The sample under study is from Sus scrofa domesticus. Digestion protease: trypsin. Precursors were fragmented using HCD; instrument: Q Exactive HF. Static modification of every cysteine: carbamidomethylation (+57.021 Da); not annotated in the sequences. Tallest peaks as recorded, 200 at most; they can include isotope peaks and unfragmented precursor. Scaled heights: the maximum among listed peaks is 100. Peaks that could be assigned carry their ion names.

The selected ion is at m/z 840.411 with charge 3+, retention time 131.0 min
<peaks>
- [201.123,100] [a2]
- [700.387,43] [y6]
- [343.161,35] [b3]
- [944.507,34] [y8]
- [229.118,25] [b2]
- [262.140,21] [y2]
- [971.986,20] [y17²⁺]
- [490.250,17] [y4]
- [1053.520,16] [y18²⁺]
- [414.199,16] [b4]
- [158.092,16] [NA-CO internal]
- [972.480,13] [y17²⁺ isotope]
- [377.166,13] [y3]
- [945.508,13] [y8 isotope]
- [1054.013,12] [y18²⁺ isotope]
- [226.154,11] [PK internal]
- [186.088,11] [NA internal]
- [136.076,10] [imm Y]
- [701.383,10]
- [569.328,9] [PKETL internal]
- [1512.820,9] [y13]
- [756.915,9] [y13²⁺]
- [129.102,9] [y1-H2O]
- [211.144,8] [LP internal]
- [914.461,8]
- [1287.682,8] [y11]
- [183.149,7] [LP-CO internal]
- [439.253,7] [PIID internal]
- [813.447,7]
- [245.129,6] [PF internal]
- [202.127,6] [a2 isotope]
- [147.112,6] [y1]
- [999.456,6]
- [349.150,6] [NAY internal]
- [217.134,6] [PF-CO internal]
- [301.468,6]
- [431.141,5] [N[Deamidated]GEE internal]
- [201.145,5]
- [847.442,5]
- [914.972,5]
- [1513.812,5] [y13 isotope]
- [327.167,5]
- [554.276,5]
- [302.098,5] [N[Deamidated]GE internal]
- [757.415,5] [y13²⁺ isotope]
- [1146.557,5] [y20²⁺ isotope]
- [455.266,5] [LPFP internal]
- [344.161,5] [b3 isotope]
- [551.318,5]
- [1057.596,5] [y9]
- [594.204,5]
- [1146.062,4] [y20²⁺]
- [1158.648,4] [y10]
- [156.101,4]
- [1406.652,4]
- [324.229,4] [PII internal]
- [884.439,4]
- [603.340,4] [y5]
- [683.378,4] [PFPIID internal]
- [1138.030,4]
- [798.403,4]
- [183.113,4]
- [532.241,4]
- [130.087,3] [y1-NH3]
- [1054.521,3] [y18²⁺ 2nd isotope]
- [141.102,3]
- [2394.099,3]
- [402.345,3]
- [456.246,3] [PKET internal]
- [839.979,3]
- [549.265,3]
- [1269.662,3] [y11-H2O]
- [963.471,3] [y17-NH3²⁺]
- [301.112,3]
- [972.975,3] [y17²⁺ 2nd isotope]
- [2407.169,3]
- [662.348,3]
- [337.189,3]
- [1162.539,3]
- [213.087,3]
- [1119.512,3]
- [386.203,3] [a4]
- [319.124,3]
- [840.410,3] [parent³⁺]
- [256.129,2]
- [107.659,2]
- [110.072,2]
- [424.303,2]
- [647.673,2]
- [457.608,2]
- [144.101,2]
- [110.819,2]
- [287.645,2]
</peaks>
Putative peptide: DINAYN[Deamidated]GEEPKETLPFPIIDDK
Est. probability: 0.98
Modifications: deamidation on N6; Formula: C113H171N25O40; Share of listed intensity explained: 79%; Bonds covered: 15 of 21; Neutral mass: 2518.211 Da